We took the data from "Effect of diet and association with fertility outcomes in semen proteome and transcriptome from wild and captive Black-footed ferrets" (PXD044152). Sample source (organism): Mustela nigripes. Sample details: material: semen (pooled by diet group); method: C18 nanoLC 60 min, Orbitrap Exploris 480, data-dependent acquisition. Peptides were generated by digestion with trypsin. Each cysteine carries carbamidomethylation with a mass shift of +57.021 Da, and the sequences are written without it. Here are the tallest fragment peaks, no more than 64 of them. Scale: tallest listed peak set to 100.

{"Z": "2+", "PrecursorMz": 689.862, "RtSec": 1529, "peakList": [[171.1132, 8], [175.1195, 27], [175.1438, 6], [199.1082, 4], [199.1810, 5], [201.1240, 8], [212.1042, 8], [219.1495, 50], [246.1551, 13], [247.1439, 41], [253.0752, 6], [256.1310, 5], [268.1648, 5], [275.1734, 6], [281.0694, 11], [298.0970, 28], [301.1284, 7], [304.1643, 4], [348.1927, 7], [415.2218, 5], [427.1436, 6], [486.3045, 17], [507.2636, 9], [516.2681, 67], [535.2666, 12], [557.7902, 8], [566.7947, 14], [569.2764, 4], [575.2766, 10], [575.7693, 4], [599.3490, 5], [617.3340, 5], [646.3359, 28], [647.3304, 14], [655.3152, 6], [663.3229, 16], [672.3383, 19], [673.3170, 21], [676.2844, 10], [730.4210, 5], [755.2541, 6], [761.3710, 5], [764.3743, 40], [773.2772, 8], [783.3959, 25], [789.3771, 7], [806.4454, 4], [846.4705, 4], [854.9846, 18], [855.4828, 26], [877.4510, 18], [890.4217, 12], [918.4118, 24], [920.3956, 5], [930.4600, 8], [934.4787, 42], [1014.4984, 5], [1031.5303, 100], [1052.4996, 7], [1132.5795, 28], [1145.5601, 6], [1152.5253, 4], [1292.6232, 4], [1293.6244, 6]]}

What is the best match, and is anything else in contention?
FVTPGLTQTMQR - 99%

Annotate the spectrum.
171.1132 (int. GL), 175.1195 (y1), 199.1082 (int. TP), 201.1240 (int. VT), 219.1495 (a2), 247.1439 (b2), 256.1310 (int. TPG), 268.1648 (int. PGL), 348.1927 (b3), 507.2636 (y9-H2O++), 516.2681 (y9++), 535.2666 (y4), 557.7902 (y10-H2O++), 566.7947 (y10++), 663.3229 (y5), 764.3743 (y6), 877.4510 (y7), 934.4787 (y8), 1014.4984 (y9-NH3), 1031.5303 (y9), 1132.5795 (y10)
Looks chimeric with: CHECSVFNTFHCPTLR, charge 3, m/z 688.96; its peaks: 298.0970 (b2), 486.3045 (y4), 646.3359 (y5), 783.3959 (y6), 930.4600 (y7), 1145.5601 (y9), 1292.6232 (y10)